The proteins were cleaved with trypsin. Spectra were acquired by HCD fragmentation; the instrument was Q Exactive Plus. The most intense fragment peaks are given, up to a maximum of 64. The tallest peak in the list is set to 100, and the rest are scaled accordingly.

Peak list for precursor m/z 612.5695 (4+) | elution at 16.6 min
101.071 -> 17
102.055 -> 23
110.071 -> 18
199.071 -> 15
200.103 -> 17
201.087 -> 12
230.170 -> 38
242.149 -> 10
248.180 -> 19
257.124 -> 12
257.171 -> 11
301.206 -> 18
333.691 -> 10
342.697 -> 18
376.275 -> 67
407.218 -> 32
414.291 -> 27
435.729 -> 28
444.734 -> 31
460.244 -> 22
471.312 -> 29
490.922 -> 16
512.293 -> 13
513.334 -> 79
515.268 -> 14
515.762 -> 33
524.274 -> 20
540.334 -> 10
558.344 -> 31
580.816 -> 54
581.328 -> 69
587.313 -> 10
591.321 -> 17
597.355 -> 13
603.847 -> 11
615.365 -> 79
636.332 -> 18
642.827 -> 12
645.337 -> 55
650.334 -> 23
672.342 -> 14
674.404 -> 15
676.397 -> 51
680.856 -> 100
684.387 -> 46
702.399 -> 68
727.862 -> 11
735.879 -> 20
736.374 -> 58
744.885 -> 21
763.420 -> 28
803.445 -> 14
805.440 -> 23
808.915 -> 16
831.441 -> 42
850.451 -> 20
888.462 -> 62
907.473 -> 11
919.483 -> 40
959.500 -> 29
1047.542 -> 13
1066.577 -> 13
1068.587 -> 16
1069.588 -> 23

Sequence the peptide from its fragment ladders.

Precursor record: m/z 612.5695 | charge 4+ | neutral mass 2446.249 Da.

Stepping through the y ions from the C-terminus, beginning from water plus a proton (19.018):
y1 376.275: +357.257 = K(+229.16)
y2 513.334: +137.059 = H
y3 676.397: +163.063 = Y
y4 805.440: +129.043 = E
y5 919.483: +114.043 = N
y6 1047.542: +128.059 = Q
Whole peptide (MH+) minus the last y ion: 1399.71 = a stretch that the mass alone does not identify

Here is the b series, read from the N-terminus and starting from a proton (1.007):
b1 301.206: +300.199 = A with the terminal +229.16
b2 414.291: +113.085 = L/I
b3 471.312: +57.021 = G
b4 558.344: +87.032 = S
b5 615.365: +57.021 = G
b6 702.399: +87.034 = S
b7 831.441: +129.042 = E
b8 888.462: +57.021 = G
b9 959.500: +71.038 = A

From b 959.500, y 1047.542 and the neutral mass: 441.22 = a stretch that the mass alone does not identify

Sequence with mass gaps: [TMT6plex]-ALGSGSEGA[441.22 Da]QNEYHK[TMT6plex]. Any L could be I.

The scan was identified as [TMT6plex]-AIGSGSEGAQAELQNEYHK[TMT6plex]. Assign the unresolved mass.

441.22 = QAEL (calculated 441.222)
Calculated mass 2446.249 Da; observed 2446.249 Da.

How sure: 0.99
Fragment assignments: 101.071 is imm(Q), 102.055 is imm(E), 110.071 is imm(H), 200.103 is int AQ, 201.087 is int AE, 230.170 is whole tag, 242.149 is int LQ, 257.124 is int GAQ, 257.171 is y2 2+, 301.206 is b1, 376.275 is y1, 414.291 is b2, 460.244 is y5 2+, 471.312 is b3, 513.334 is y2, 515.268 is y6-H2O 2+, 515.762 is y6-NH3 2+, 524.274 is y6 2+, 540.334 is b4-H2O, 558.344 is b4, 580.816 is y7 2+, 597.355 is b5-H2O, 615.365 is b5, 636.332 is y8-H2O 2+, 645.337 is y8 2+, 672.342 is y9-NH3 2+, 674.404 is a6, 676.397 is y3, 680.856 is y9 2+, 684.387 is b6-H2O, 702.399 is b6, 735.879 is y10-H2O 2+, 736.374 is y10-NH3 2+, 744.885 is y10 2+, 803.445 is a7, 805.440 is y4, 808.915 is y12 2+, 831.441 is b7, 888.462 is b8, 919.483 is y5, 959.500 is b9, 1047.542 is y6